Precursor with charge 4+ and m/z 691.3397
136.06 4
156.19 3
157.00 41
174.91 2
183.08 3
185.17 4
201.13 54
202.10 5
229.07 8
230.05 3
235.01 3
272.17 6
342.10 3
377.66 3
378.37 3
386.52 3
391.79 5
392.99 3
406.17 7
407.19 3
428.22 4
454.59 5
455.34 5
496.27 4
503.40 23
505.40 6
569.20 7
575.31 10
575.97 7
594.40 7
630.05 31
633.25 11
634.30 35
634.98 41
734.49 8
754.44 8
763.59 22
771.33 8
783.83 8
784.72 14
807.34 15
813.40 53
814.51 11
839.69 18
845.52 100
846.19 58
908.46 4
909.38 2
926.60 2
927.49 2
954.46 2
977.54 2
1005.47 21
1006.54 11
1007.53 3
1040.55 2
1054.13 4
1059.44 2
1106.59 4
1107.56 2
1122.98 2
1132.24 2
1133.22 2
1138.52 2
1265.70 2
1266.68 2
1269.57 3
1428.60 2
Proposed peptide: DLPSSRPGTAGPTGAQYTPHSHQFPR (confidence 99%)
Chemical formula: C120H180N38O38; Error: -0.9 ppm; Explained intensity: 50%; Cleavages seen: 13 of 25; Protein's organism: Mus musculus; Neutral mass: 2761.330 Da
What each peak is: 845.52: y24³⁺, 201.13: a2, 813.40: y23³⁺, 157.00: y1-H2O, 503.40: y8²⁺ or y13-H2O³⁺, 763.59: y13²⁺, 1005.47: y8, 1006.54: y8 M+1, 575.31: y15³⁺, 771.33: y6, 229.07: b2, 272.17: y2, 1106.59: y9, 1054.13: y20²⁺, 908.46: y7, 136.06: immonium Y, 1269.57: y10, 1107.56: y9 M+1, 926.60: y17²⁺, 1132.24: y21²⁺, 909.38: y7 M+1

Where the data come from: The sample under study is from Mus musculus. Brain subcellular fractionation gave CHAPS-solubilised synaptic membranes; co-IP used anti-CTNND2 or IgG cross-linked to protein G magnetic beads; on-bead trypsin/LysC digestion; C18 StageTip desalting; LC-MS/MS on an Orbitrap Fusion. Experimental condition: strain: Swiss; material: brain synaptic membrane fraction; time: postnatal day 15. Protease for the digest: trypsin. The spectra come from Orbitrap Fusion, and fragmentation was by HCD. Fragment m/z values are accurate only to about 0.5.